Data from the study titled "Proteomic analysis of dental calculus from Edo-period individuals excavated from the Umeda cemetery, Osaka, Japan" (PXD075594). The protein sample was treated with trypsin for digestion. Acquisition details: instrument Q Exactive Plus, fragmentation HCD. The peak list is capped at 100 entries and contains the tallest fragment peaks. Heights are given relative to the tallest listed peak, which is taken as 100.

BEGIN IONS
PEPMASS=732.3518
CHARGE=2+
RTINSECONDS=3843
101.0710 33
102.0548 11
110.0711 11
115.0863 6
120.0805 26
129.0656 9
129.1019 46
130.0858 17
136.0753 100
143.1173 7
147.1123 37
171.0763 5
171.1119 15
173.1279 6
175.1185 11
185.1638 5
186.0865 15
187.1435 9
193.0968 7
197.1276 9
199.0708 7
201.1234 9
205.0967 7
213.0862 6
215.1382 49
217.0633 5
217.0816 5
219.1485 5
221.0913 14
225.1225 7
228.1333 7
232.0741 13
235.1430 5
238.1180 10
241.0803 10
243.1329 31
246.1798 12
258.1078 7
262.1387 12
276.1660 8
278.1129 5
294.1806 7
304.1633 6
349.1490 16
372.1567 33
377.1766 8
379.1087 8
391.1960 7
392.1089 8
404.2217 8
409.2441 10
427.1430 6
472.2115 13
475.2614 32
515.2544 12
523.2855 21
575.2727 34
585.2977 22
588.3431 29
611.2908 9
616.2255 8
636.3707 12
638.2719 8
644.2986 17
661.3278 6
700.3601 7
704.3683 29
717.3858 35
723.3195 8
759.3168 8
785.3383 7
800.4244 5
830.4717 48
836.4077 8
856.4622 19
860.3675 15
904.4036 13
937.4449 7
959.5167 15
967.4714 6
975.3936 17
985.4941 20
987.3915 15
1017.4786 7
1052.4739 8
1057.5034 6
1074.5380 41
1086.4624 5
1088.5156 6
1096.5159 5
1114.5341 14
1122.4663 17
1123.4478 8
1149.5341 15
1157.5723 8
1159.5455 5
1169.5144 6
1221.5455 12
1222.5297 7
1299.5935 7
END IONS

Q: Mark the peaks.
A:
- y(1), 175.12
- y(2), 276.17
- y(3), 404.22
- y(4), 475.26
- y(5), 588.34
- y(6), 717.39
- y(7), 830.47
- y(8), 959.52
- y(9), 1074.54
- y(10)^2, 611.29
- b(2), 243.13
- y(6)-17, 700.36
- y(9)-17, 1057.50
- y(10)-64, 1157.57
- b(2)-18, 225.12
- b(3)-18, 372.16
- b(5)-18, 616.23
- a(1), 102.05
- a(2), 215.14
- internal-M[+15.9949]DE, 392.11
- imm. Q, 101.07

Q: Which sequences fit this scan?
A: EIM[+15.9949]DELEIAQTR (probable)